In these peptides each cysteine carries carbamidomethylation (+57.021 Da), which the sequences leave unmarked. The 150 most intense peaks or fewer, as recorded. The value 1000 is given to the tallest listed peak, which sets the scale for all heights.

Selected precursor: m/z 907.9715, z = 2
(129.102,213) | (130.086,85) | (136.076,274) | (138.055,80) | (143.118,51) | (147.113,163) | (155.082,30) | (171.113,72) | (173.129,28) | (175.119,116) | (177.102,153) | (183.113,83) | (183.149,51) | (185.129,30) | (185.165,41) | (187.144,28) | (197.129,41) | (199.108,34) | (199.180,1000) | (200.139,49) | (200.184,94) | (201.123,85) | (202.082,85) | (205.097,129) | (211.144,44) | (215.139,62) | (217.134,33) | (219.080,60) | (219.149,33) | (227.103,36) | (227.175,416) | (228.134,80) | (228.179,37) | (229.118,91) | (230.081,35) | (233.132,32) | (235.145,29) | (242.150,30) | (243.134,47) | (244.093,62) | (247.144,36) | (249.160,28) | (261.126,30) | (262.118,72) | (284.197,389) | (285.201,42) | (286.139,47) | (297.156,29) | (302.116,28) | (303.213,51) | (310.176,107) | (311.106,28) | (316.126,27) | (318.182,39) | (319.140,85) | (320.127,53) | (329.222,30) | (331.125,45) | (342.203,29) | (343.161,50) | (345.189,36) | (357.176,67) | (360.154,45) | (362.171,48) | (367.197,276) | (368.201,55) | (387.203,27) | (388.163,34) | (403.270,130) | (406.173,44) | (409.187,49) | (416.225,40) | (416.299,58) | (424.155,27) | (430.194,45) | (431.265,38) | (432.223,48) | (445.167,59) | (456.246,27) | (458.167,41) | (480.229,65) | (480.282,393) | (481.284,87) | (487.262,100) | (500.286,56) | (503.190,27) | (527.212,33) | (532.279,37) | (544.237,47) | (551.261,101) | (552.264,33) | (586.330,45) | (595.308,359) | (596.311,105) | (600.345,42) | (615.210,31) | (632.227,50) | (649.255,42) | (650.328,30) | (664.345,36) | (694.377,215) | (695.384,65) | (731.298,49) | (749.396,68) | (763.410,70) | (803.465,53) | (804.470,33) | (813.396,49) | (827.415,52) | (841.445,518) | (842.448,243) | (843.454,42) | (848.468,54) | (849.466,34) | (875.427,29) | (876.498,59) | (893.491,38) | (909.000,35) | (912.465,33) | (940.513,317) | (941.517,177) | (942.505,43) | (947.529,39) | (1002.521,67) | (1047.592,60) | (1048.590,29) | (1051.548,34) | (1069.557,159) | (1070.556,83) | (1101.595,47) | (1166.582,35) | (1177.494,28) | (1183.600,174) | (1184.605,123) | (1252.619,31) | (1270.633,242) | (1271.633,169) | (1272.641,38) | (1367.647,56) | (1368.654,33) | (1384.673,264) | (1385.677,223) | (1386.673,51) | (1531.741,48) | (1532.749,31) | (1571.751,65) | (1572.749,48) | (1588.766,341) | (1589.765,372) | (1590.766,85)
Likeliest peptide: IIGFNSNEVFVDLGYK (99%)
PTMs: none | Calculated monoisotopic mass: 1813.9251 Da | Precursor mass error: +1.9 ppm | Cleavages seen: 14 of 15 | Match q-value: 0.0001 | Source protein: 4-hydroxy-3-methylbut-2-enyl diphosphate reductase (ispH, A3DDC0) | Protein positions: 317-332 | Precursor neutral mass: 1813.928 Da
Assigned peaks: y1-H2O at 129.10, y1-NH3 at 130.09, immonium Y at 136.08, internal IG-CO at 143.12, y1 at 147.11, internal IG at 171.11, internal GF-CO at 177.10, a2 at 199.18, a2 13C at 200.18, internal EV-CO at 201.12, internal NS at 202.08, internal GF at 205.10, internal VF-CO at 219.15, b2 at 227.18, b2 13C at 228.18, internal EV at 229.12, internal NE at 244.09, internal VF at 247.14, internal FN at 262.12, b3 at 284.20, b3 13C at 285.20, internal DLG at 286.14, y2 at 310.18, internal NSN at 316.13, internal IGF at 318.18, internal GFN at 319.14, internal SNE at 331.13, internal NEV at 343.16, internal FVD at 362.17, y3 at 367.20, y3 13C at 368.20, a4 at 403.27, internal GFNS at 406.17, internal SNEV at 430.19, b4 at 431.27, internal IGFN at 432.22, internal NSNE at 445.17, y4 at 480.28, y4 13C at 481.28, y5 at 595.31, y5 13C at 596.31, y6 at 694.38, y6 13C at 695.38, y7 at 841.45, y7 13C at 842.45, y7 13C2 at 843.45, b8 at 875.43, y8 at 940.51, y8 13C at 941.52, y9-H2O at 1051.55, y9 at 1069.56, y9 13C at 1070.56, y10-NH3 at 1166.58, y10 at 1183.60, y10 13C at 1184.61, y11-H2O at 1252.62, y11 at 1270.63, y11 13C at 1271.63, y11 13C2 at 1272.64, y12-NH3 at 1367.65, y12-NH3 13C at 1368.65, y12 at 1384.67, y12 13C at 1385.68, y12 13C2 at 1386.67, y13 at 1531.74, y13 13C at 1532.75, y14-NH3 at 1571.75, y14-NH3 13C at 1572.75, y14 at 1588.77, y14 13C at 1589.77, y14 13C2 at 1590.77

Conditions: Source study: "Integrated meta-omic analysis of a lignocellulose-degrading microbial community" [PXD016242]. The sample: organism: SEM1b microbial consortium (Ruminiclostridium thermocellum, Coprothermobacter proteolyticus, Methanothermobacter thermautotrophicus and others); material: cells from culture; medium: spruce cellulose medium; time: 23 h. Peptides were produced with trypsin as the protease. Spectra were acquired by HCD fragmentation; the instrument was Q Exactive.